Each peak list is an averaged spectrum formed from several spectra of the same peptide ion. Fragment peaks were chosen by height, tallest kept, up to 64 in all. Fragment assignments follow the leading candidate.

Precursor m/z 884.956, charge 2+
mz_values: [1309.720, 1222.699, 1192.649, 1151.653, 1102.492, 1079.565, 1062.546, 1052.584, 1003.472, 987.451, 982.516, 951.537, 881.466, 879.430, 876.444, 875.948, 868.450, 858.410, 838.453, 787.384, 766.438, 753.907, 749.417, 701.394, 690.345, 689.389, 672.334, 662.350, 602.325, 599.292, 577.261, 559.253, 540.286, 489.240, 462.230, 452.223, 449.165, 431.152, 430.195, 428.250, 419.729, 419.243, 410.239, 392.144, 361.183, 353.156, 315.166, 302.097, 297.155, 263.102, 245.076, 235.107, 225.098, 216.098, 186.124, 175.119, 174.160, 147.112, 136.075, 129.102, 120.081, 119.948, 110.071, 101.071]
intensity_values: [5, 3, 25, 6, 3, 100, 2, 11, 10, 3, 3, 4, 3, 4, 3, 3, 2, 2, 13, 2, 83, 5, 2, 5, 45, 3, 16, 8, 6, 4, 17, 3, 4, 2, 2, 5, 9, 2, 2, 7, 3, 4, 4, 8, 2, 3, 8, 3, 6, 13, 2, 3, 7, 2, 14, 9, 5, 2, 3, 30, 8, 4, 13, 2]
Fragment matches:
175.119 y1
419.243 y3
766.438 y6
881.466 y7
982.516 y8
1079.565 y9
540.286 y9++
1192.649 y10
689.389 y12++
753.907 y13++
263.102 b2
392.144 b3
449.165 b4
577.261 b5
690.345 b6
1003.472 b9
749.417 y6-NH3
1062.546 y9-NH3
431.152 b4-H2O
559.253 b5-H2O
672.334 b6-H2O
235.107 a2
662.350 a6
875.948 p-H2O++
876.444 p-NH3++
186.124 internal GK
245.076 internal DE
297.155 internal EGK-H2O
302.097 internal DEG
315.166 internal EGK
428.250 internal EGKL
430.195 internal DEGK
110.071 immonium H
120.081 immonium F
Assignment: FDEGKLPTDPHLMLR (99%)
Formula: C79H125N21O23S; Source protein: Protein SopA (sopA, P62556); Protein positions: 211-225; Species: Escherichia coli; Order not shown by the fragments: F1-D2, P10-L12, M13-L14

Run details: The sample is from Escherichia coli. Fragmentation used: HCD.